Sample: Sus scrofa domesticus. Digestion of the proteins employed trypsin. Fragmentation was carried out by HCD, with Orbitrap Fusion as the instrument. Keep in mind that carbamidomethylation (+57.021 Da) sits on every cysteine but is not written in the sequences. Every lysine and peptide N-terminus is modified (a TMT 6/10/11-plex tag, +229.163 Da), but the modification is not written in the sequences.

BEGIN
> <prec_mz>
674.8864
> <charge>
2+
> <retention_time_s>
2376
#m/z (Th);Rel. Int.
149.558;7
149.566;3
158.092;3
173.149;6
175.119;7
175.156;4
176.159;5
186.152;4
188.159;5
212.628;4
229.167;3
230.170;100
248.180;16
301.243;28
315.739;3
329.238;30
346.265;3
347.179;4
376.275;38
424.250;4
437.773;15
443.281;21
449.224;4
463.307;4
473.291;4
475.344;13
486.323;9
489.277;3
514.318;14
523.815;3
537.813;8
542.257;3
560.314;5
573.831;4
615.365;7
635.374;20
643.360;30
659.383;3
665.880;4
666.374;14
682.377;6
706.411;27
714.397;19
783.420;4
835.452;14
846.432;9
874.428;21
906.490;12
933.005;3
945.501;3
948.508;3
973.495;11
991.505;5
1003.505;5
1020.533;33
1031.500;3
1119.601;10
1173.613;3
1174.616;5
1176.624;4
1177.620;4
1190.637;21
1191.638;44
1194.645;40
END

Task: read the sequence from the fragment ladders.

Given a precursor m/z of 674.8864 and a charge of 2+, the neutral mass equals 1347.758 Da.

Start at 19.018 (water plus a proton) and follow the y series from the C-terminus:
y1 376.275: +357.257 = K(+229.16)
y2 475.344: +99.069 = V
y3 635.374: +160.030 = C(+57.02)
y4 706.411: +71.037 = A
y5 835.452: +129.041 = E
y6 906.490: +71.038 = A
y7 1020.533: +114.043 = N
Whole peptide (MH+) minus the last y ion: 328.23 = V with the terminal +229.16

Starting from a proton (1.007), the b series reads from the N-terminus:
b1 329.238: +328.231 = V with the terminal +229.16
b2 443.281: +114.043 = N
b3 514.318: +71.037 = A
b4 643.360: +129.042 = E
b5 714.397: +71.037 = A
b6 874.428: +160.031 = C(+57.02)
b7 973.495: +99.067 = V
Difference between MH+ less water and the last b ion: 357.26 = K(+229.16)

It matches VNAEACVK, which is 1347.759 Da by calculation.

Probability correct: 99%
Matched peaks:
whole tag: 230.170
a1: 301.243
b1: 329.238
y1: 376.275
b2: 443.281
y2: 475.344
a3: 486.323
b3: 514.318
a4: 615.365
y3: 635.374
b4: 643.360
parent-H2O 2+: 665.880
parent-NH3 2+: 666.374
y4: 706.411
b5: 714.397
y5: 835.452
a6: 846.432
b6: 874.428
y6: 906.490
a7: 945.501
b7: 973.495
y7-NH3: 1003.505
y7: 1020.533